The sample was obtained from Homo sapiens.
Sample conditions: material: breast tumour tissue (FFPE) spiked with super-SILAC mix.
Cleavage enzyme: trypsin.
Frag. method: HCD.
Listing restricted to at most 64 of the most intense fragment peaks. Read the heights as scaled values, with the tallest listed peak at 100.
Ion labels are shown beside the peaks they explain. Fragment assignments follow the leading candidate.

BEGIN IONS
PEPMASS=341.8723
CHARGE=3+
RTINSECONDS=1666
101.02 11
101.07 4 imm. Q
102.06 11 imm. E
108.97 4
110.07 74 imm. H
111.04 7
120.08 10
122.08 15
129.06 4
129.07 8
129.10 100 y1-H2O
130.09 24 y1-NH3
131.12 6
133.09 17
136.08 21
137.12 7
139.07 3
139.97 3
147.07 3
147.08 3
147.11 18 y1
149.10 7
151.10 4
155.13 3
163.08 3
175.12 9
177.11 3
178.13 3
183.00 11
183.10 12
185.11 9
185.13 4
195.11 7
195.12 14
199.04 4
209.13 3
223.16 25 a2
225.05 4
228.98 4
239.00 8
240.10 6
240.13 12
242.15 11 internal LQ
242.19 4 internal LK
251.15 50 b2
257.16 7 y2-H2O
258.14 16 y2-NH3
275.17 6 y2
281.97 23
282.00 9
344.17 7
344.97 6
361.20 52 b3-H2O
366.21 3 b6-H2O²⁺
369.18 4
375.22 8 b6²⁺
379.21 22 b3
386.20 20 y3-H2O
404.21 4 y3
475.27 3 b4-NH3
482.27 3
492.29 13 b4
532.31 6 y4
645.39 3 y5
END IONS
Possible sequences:
1) HLQLKEQK, 99%
Chemical formula: C45H78N14O13 | Matched intensity: 62% | Protein match: Signal transducer and activator of transcription 1-alpha/beta (STAT1, P42224) | Position in protein: 406-413 | Species: Homo sapiens | Observed mass: 1022.595 Da | Order not fixed by the main ion series: H1-L2